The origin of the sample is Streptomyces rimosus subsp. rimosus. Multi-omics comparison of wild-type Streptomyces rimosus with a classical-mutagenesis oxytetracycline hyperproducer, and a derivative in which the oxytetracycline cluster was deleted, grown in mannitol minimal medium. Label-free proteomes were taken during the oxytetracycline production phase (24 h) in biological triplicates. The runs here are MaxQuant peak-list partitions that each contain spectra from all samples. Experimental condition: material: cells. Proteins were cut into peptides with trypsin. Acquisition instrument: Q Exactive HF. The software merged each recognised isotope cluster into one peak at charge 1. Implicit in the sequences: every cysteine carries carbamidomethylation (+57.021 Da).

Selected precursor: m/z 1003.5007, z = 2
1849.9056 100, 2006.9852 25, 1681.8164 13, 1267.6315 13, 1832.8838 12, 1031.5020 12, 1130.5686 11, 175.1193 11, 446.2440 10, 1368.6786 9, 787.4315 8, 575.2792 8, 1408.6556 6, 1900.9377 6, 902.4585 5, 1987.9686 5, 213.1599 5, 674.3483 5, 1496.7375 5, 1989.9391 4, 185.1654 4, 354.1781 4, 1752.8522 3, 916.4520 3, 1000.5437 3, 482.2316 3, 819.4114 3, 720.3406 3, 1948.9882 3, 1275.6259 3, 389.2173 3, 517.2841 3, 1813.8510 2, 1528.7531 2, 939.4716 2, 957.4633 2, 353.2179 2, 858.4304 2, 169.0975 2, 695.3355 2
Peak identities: PA internal 169.0975, y1 175.1193, IV-CO internal 185.1654, IV internal 213.1599, PAGQ internal 354.1781, y3 389.2173, y5 575.2792, y6 674.3483, y7 787.4315, b9-H2O 858.4304, y8 902.4585, b18^2+ 916.4520, y9 1031.5020, y10 1130.5686, y11 1267.6315, y12 1368.6786, y13 1496.7375, y15 1681.8164, y16 1752.8522, y17-NH3 1832.8838, y17 1849.9056, y18 1948.9882
Proposed peptide: GVPAGQQTHVEDIVGEVDR, almost certain
PTMs: none; Calculated mass: 2004.9865 Da; Precursor mass error: +0.2 ppm; Share of listed intensity explained: 73%; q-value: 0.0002; Protein's organism: Streptomyces rimosus; Observed mass: 2004.987 Da; Order not shown by the fragments: G5-Q6, G15-E16, V17-D18